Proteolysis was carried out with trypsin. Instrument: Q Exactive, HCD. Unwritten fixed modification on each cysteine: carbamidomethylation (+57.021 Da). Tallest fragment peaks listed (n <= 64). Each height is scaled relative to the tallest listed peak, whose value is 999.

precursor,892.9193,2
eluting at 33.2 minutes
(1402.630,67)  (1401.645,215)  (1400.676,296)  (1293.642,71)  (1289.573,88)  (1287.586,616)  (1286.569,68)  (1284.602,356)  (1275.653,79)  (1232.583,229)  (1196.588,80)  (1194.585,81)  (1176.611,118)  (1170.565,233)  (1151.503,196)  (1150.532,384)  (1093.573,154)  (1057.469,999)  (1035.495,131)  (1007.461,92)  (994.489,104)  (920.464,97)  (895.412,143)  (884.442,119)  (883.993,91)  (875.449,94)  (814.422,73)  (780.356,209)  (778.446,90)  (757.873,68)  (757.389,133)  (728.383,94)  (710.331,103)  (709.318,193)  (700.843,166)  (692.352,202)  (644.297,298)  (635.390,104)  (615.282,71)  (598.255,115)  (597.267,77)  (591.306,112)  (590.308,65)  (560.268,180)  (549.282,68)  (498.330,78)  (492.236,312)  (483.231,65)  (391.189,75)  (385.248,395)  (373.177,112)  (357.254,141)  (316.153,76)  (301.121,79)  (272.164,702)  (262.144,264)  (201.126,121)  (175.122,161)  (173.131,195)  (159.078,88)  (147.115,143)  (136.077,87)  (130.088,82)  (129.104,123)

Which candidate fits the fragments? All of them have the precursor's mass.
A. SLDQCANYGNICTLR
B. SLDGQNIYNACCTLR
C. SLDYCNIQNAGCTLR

Answer: B (SLDGQNIYNACCTLR).

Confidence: 99%
Peaks accounted for:
mz,ion
136.077,Y immonium
173.131,a2
175.122,y1
201.126,b2
316.153,b3
373.177,b4
483.231,b5-18
549.282,y4
597.267,b6-18
598.255,b6-17
615.282,b6
709.318,y5
780.356,y6
1057.469,y8
1170.565,y9
1284.602,y10